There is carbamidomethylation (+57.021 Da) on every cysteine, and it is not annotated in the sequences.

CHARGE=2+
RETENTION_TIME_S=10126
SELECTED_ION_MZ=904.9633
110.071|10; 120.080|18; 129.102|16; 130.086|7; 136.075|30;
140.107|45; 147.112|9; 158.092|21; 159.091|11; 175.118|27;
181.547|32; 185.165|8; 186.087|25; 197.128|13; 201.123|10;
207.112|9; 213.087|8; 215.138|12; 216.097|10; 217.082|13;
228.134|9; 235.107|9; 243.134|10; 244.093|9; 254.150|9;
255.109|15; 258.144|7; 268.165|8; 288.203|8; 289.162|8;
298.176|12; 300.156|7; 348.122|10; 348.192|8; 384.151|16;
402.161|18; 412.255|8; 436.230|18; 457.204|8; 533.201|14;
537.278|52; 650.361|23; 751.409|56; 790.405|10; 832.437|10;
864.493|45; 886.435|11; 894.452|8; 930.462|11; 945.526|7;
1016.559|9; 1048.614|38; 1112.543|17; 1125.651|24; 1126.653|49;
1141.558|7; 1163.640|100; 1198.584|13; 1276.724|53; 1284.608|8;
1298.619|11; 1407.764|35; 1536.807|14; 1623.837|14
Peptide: NASEMIDK[Propionyl]LTLTFNR
Conf.: 90%
Modifications: propionylation on K8
Formula: C78H129N21O26S
Calculated monoisotopic mass: 1807.9138 Da
Precursor error: -1.0 ppm
Annotated peaks: 120.08: imm. F, 158.09: a2, 175.12: y1, 186.09: b2, 197.13: LT-18 internal, 215.14: LT internal, 217.08: SE internal, 255.11: b3-18, 289.16: y2, 300.16: DK[Propionyl] internal, 348.12: SEM internal, 384.15: b4-18, 402.16: b4, 436.23: y3, 533.20: b5, 537.28: y4, 650.36: y5, 751.41: y6, 864.49: y7, 1048.61: y8, 1141.56: b10-18, 1163.64: y9, 1276.72: y10, 1407.76: y11, 1536.81: y12, 1623.84: y13

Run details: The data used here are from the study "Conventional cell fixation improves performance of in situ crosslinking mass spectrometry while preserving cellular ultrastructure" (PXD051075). The study's record names Escherichia coli and Homo sapiens. Proteins were proteolysed with trypsin. How were the spectra acquired? On Orbitrap Eclipse, using HCD.